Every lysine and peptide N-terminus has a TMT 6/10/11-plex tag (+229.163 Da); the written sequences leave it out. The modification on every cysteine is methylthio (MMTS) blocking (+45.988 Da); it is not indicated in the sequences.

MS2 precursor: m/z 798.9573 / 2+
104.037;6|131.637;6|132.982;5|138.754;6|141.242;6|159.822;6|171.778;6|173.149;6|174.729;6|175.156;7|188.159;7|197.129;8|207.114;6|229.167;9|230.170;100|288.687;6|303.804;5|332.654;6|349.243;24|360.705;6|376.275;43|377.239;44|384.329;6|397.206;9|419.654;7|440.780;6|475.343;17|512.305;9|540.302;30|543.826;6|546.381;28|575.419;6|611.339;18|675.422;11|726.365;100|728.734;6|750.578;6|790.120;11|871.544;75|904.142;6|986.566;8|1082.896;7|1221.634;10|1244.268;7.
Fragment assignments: 376.275 is y1 | 475.343 is y2 | 546.381 is y3 | 675.422 is y4 | 871.544 is y6 | 986.566 is y7 | 377.239 is b1 | 540.302 is b2 | 611.339 is b3 | 726.365 is b4 | 1221.634 is b9 | 349.243 is a1 | 512.305 is a2 | 197.129 is int. PV | 397.206 is int. PVEA | 230.170 is intact tag
Putative peptide: FYADPVEAVK
Reliability: near certain
Other candidates: none found
Monoisotopic mass: 1595.8965 Da
Precursor error: +2.2 ppm
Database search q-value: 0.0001
Source protein: Succinyl-CoA:3-ketoacid-coenzyme A transferase (OXCT1, A0A5F9D0E7)
Order not shown by the fragments: P5-V6

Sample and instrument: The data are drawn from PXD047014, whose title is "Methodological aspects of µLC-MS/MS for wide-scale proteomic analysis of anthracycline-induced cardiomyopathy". The sample is from Oryctolagus cuniculus. Conditions of this sample: strain: New Zealand White; material: left ventricular myocardium; tmt channels: daunorubicin-treated and saline control, 3 animals each. The digestion used trypsin. How were the spectra acquired? On Q Exactive, using HCD.